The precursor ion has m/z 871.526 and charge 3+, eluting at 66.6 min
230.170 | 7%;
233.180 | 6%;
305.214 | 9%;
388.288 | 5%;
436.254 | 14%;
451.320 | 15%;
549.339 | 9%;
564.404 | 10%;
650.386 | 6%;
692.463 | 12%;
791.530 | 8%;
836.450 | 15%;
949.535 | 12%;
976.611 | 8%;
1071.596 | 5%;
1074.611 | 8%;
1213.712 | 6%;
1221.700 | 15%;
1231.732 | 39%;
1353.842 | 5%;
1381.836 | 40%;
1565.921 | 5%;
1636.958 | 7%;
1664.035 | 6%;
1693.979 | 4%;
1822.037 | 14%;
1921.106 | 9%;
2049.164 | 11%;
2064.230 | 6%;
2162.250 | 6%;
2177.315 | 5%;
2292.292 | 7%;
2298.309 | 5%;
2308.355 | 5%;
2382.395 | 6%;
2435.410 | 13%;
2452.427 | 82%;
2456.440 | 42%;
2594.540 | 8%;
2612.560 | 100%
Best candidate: (tmtpro)-MITGEIK(tmtpro)PSAGQVQLK(tmtpro)
How sure: confident
Molecular formula: C98[13C]21H205N23[15N]6O32S
Intensity explained: 64%
Backbone bonds with an ion: 13 of 15
Measured neutral mass: 2611.556 Da
Residues whose order the peaks leave open: G4-E5, P8-S9
Interpreted peaks: 2612.560 is p; 1381.836 is b7; 1231.732 is y9; 451.320 is y1; 836.450 is b5; 1822.037 is b12; 436.254 is b1; 949.535 is b6; 692.463 is y3; 2049.164 is b14; 564.404 is y2; 1921.106 is b13; 549.339 is b2; 305.214 is cleaved tag; 976.611 is y6; 791.530 is y4; 1636.958 is b10; 1664.035 is y10; 2064.230 is y14; 2162.250 is b15; 1213.712 is y9-H2O; 650.386 is b3; 2177.315 is y15; 1565.921 is b9; 1353.842 is a7; 1693.979 is b11

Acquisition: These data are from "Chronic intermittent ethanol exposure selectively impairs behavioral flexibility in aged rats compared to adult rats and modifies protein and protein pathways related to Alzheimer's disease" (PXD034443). The sample derives from Rattus norvegicus. Sample conditions: material: hippocampus; time: aged (70 weeks old at start); tmt mix: ethanol gavage and water gavage rats; fraction: 16. Proteins were digested with trypsin. Run on Q Exactive HF.